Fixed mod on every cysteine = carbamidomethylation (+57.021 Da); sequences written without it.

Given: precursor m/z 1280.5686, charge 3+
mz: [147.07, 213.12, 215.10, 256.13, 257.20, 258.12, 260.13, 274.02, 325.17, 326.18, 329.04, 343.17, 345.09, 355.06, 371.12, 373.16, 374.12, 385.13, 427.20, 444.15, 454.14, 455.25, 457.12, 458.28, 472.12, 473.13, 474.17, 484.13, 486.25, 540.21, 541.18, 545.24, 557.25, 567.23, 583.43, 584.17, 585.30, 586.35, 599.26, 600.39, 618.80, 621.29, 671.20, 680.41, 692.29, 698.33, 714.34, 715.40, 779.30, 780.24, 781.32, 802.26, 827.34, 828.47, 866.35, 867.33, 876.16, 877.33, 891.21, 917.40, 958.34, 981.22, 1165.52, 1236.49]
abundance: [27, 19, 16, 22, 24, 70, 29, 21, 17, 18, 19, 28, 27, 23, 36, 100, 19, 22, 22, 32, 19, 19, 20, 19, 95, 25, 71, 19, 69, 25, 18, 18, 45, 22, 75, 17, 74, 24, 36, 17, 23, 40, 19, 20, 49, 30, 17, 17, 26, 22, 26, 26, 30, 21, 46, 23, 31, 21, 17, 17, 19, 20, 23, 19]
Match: VDTGVILEEGELKDDGEDSEMQVDAPSDSSAM(+15.99)AQQK
Assignment confidence: 90%
Other contenders: none in contention
Modifications: oxidation on M32 | Elemental formula: C155H251N41O68S2 | Calculated monoisotopic mass: 3838.6885 Da | Precursor error: -1.2 ppm | Share of listed intensity explained: 60% | Bond coverage: 15 of 35 | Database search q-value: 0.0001 | Protein's organism: Mus musculus | Neutral mass: 3838.684 Da | Stretches of unproven order: V1-D2, T3-G4, E9-D18, S19-D24, P26-D28, A33-Q35
Peaks accounted for: {"y1+": 147.07, "b2+": 215.10, "y2-H2O+": 257.20, "y2-NH3+": 258.12, "a4+": 345.09, "b4-H2O+": 355.06, "b4+": 373.16, "b4+ isotope": 374.12, "y3-H2O+": 385.13, "a5+": 444.15, "b5-H2O+": 454.14, "b5+": 472.12, "b5+ isotope": 473.13, "y4+": 474.17, "a6+": 557.25, "b6-H2O+": 567.23, "y11++": 583.43, "b6+": 585.30, "b6+ isotope": 586.35, "y12++": 618.80, "y5+": 621.29, "b7-H2O+": 680.41, "y6+": 692.29, "b7+": 698.33, "y7+": 779.30, "b8+": 827.34, "y8+": 866.35, "y8+ isotope": 867.33, "b18++": 958.34, "y11+": 1165.52, "y12+": 1236.49}

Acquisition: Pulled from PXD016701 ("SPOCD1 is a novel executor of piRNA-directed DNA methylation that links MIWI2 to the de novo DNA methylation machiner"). Sample: Mus musculus. The study asks how the piRNA-guided protein MIWI2 directs de novo DNA methylation of young transposable elements in male foetal germ cells. Anti-HA affinity purifications from foetal testes of mice carrying HA-tagged SPOCD1 were compared with the same purification from wild-type testes to find SPOCD1-associated proteins, with lysates treated with benzonase. Conditions of this sample: material: foetal testis; time: embryonic day 16.5; genotype: Spocd1 HA-tagged (Spocd1HA/+); treatment: benzonase; extract: anti-HA immunoprecipitation. Enzyme: trypsin. Which instrument and fragmentation? Orbitrap Fusion Lumos and HCD. Low-resolution MS/MS; allow 0.5 m/z on fragment masses.